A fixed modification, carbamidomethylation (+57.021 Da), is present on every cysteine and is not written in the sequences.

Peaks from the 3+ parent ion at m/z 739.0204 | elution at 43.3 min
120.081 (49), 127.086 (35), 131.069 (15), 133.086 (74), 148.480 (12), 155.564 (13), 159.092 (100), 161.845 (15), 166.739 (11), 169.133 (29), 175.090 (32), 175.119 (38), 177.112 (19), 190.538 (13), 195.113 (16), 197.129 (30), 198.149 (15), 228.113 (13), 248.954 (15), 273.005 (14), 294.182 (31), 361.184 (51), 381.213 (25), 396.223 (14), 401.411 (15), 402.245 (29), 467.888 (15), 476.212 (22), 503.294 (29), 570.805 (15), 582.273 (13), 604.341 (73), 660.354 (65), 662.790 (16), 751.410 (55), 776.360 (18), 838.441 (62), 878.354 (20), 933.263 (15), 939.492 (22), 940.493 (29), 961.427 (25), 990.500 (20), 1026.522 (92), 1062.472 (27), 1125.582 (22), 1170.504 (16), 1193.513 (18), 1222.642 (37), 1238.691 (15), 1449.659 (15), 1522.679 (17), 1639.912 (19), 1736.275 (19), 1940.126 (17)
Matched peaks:
175.119	y1 +R
402.245	y4 +GGL
503.294	y5 +T
604.341	y6 +T
751.410	y7 +F
838.441	y8 +S
939.492	y9 +T
1026.522	y10 +S
1125.582	y11 +V
1222.642	y12 +P
660.354	y13(2+) +P
878.354	b8-H2O
175.090	a2
169.133	internal PV-CO
195.113	internal PP
197.129	internal PV
294.182	internal PPV
381.213	internal PPVS
120.081	immonium F
159.092	immonium W
Proposed peptide: AMWGDSFTPPVSTSFTTGGLR
Confidence in the match: confident, 99%
Next best: nothing close
Chemical formula: C99H147N25O31S
Calculated monoisotopic mass: 2214.0416 Da
Precursor error: -1.0 ppm
Matched intensity: 55%
Cleavages seen: 11 of 20

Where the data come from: The sample was digested using trypsin. Spectra were acquired on Q Exactive.